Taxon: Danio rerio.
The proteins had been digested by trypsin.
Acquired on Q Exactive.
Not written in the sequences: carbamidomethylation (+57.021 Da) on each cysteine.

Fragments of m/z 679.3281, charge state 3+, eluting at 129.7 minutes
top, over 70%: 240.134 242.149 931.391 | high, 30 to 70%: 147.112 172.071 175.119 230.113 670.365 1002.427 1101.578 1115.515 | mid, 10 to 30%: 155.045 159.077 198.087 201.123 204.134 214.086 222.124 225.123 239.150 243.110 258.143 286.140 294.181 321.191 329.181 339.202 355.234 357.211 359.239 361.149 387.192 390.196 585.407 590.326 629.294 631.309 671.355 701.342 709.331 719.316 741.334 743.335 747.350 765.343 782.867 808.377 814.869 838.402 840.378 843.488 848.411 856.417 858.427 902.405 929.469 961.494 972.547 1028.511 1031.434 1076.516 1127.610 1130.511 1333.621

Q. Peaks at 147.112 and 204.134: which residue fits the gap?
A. Gap 57.022: glycine (G), residue mass 57.021.

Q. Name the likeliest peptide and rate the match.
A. EKVGEVTYVEHLM[Oxidation]DGEGK, 99%

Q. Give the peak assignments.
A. 147.11 [y1], 204.13 [y2], 240.13 [b2-18], 258.14 [b2], 286.14 [VGE internal], 339.20 [b3-18], 357.21 [b3], 390.20 [y4], 701.34 [y7-64], 747.35 [y13(2+)], 765.34 [y7], 808.38 [y15-64(2+)], 838.40 [y8-64], 840.38 [y15(2+)], 902.41 [y8], 1031.43 [y9], 1130.51 [y10]
Probable co-eluting peptide: GNAYFM[Oxidation]QEDLEESAERK, charge 3, m/z 678.30; its peaks: 172.07 [b2], 243.11 [b3], 590.33 [y5], 848.41 [y7], 961.49 [y8], 1076.52 [y9], 1333.62 [y11]